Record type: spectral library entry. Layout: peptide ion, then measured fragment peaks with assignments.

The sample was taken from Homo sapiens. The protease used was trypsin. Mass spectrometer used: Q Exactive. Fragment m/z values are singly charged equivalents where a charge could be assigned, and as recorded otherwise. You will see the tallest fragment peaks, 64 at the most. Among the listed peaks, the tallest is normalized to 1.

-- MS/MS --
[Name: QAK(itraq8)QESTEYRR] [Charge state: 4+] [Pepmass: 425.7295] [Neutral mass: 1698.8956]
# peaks
101.07,0.13 "a1"
102.06,0.08 "imm. E"
110.07,0.09
112.09,0.08 "imm. R-NH3"
129.10,0.06
131.08,0.07
136.08,0.05 "imm. Y"
141.09,0.05
143.10,0.08
145.10,0.14
147.11,0.06
153.11,0.48
154.10,0.20
155.08,0.25
163.11,0.07
172.11,0.09 "a2"
175.12,0.28 "y1"
182.09,0.12 "b2-H2O"
183.08,0.09 "b2-NH3"
187.13,0.08
200.10,0.05 "b2"
201.18,0.24
203.18,0.08
219.19,0.13
221.19,0.05
225.67,0.05
247.65,0.28 "y3 2+"
305.21,0.19
359.23,0.17
365.24,0.16
371.73,0.05 "b4-H2O 2+"
388.28,0.07
391.26,0.20
397.20,0.05 "y6-H2O 2+"
461.30,0.07
477.26,0.14 "y3-NH3"
494.28,0.07 "y3"
525.75,0.08 "y8-H2O 2+"
606.30,0.12 "y4-NH3"
615.37,0.14 "b3-NH3"
632.40,0.05 "b3"
707.35,0.11 "y5-NH3"
724.37,0.09 "y5"
794.38,0.09 "y6-NH3"
811.41,0.60 "y6"
849.40,0.12
871.49,0.05
922.44,0.20 "y7-H2O"
940.45,0.47 "y7"
1033.47,0.19
1051.48,0.78 "y8-NH3"
1068.51,0.62 "y8"
1188.61,0.04 "b8-H2O"
1196.60,0.04
1378.67,0.16
1500.81,0.61 "y9"
1521.78,0.07
1525.79,0.05 "b10"
1539.84,0.08
1571.85,0.23 "y10"
1633.82,0.09
1664.87,0.09
1681.89,1.00
1702.91,0.16
Est. probability: 99%

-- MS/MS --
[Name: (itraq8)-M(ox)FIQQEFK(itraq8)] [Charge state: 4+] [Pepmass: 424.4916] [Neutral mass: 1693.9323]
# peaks
103.05,0.05
129.10,0.03
141.09,0.06
143.10,0.09
143.11,0.03
145.10,0.10
145.11,0.06
147.11,0.07
152.61,0.06
153.11,1.00
163.11,0.03
171.11,0.14
180.63,0.04
181.10,0.11
183.11,0.04
188.15,0.04
199.11,0.08
201.12,0.03
201.18,0.24
203.18,0.09
207.11,0.23
219.19,0.21
221.19,0.08
226.63,0.16
233.17,0.13
235.11,0.04
261.16,0.11
267.12,0.04
282.14,0.06
295.11,0.03
305.21,0.32 "tag ion"
330.18,0.16
348.19,0.07
388.25,0.17
408.20,0.03
451.32,0.52 "y1"
452.25,0.84 "b1"
507.32,0.17
534.36,0.14
535.31,0.06
552.36,0.54
571.32,0.17 "a2"
599.31,0.59 "b2"
617.39,0.27
620.41,0.06
648.40,0.06 "b3-CH4SO"
653.41,0.19
663.40,0.22
684.40,0.03 "a3"
688.43,0.06
712.40,0.08 "b3"
714.44,0.23
717.42,0.17
732.45,0.12
735.43,0.14
750.47,0.29
781.42,0.31
799.43,0.21
843.50,0.04
882.50,0.03
901.49,0.05
946.50,0.04
1034.60,0.03
1595.94,0.03
Est. probability: 95%

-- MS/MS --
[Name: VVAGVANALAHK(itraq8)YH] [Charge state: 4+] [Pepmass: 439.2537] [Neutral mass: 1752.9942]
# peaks
110.07,0.35 "imm. H"
129.07,0.07 "int AG"
129.10,0.28 "int GV-CO"
141.07,0.05
141.09,0.06
143.10,0.15
143.12,0.12 "int VA-CO"
145.10,0.05
145.11,0.12
147.11,0.09
153.11,0.20
156.08,0.44 "y1"
157.10,0.11 "int GV"
158.09,0.04 "int AN-CO"
171.11,0.10 "int VA"
171.15,1.00 "a2"
183.11,0.08
186.09,0.20 "int AN"
199.14,0.29 "b2"
201.18,0.25
203.18,0.08
209.10,0.05 "int AH"
219.19,0.20
221.19,0.06
228.13,0.30 "int VAG"
257.12,0.18 "int ANA"
271.18,0.04
299.17,0.11 "int NAL"
305.21,0.21 "tag ion"
319.14,0.22 "y2"
325.19,0.05
327.20,0.07 "b4"
370.21,0.05 "int ANAL"
388.28,0.08
396.19,0.05
418.30,0.20
451.32,0.11
461.30,0.06
517.36,0.05
580.36,0.06
596.35,0.05
631.41,0.09
641.40,0.10 "int AHK(itraq8)"
733.43,0.06 "y3-H2O"
751.44,0.24 "y3"
804.46,0.07 "int AHK(itraq8)Y"
825.52,0.05
888.50,0.42 "y4"
917.55,0.05
940.48,0.12
959.53,0.48 "y5"
1010.60,0.10
1072.62,0.35 "y6"
1102.63,0.07
1143.66,0.27 "y7"
1173.66,0.11
1240.66,0.07 "y8-NH3"
1257.70,0.28 "y8"
1311.71,0.10 "y9-NH3"
1328.73,0.56 "y9"
1484.82,0.08 "y11"
1648.91,0.06
1705.94,0.20
1776.98,0.25
Est. probability: 99%